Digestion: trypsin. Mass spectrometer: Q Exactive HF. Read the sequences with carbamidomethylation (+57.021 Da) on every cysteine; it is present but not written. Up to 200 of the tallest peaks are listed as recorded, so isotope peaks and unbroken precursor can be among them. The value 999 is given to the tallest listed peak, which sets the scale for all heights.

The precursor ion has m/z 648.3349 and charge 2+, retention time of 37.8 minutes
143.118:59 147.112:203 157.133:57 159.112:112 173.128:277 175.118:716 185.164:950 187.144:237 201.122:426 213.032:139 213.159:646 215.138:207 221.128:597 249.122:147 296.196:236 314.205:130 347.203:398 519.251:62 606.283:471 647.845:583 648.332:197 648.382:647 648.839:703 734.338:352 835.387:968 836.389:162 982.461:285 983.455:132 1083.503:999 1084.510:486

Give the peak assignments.
175.12 y1+, 347.20 y3+, 519.25 y5+, 606.28 y6+, 734.34 y7+, 835.39 y8+, 982.46 y9+, 1083.50 y10+, 213.16 b2+, 314.21 b3+, 296.20 b3-H2O+, 185.16 a2+, 648.33 parent++, 173.13 int. VT-CO, 201.12 int. VT, 221.13 int. TF-CO, 249.12 int. TF, 836.39 y8+ isotope, 1084.51 y10+ isotope

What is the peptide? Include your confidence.
LVTFTQSGDTAR
Match confidence: 99%
Close rivals: n/a